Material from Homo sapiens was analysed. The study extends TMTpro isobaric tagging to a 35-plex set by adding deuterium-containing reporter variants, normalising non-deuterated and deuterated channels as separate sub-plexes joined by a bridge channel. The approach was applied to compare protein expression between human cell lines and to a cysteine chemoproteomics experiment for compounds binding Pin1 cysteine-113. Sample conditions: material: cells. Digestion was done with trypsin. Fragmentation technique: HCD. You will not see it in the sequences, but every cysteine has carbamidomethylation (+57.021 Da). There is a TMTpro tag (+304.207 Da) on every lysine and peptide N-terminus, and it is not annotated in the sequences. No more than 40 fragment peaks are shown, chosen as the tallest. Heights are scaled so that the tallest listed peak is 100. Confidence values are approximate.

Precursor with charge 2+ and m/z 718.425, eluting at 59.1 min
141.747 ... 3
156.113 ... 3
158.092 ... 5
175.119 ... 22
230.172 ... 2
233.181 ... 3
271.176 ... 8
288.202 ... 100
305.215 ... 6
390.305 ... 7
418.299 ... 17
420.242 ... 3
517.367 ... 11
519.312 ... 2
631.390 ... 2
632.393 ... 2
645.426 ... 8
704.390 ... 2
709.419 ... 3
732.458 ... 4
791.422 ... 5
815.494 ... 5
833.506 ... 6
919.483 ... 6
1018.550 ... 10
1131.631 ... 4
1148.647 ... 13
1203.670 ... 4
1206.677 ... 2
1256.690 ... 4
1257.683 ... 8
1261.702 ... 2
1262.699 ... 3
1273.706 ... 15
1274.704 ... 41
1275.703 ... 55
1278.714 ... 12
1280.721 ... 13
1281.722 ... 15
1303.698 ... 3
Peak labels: y1 +R = 175.119; y2 +L = 288.202; y6 = 704.390; y7 +S = 791.422; y8 +Q = 919.483; y9 +V = 1018.550; b1 +L = 418.299; b2 +V = 517.367; b3 +Q = 645.426; b4 +S = 732.458; b5 +T = 833.506; b8 +LSD = 1148.647; y1-NH3 = 158.092; y2-NH3 = 271.176; b5-H2O = 815.494; b8-NH3 = 1131.631; a1 = 390.305; prec-H2O 2+ = 709.419; cleaved tag = 305.215
Putative IDs:
* LVQSTLSDLR | secure, 99%
Modifications: only the fixed ones | Matched intensity: 55% | Bond coverage: 7 of 9 | Protein: Sulfiredoxin-1 (SRXN1, Q9BYN0) | Protein positions: 117-126 | Species: Homo sapiens | Residues the ladder does not order: L6-D8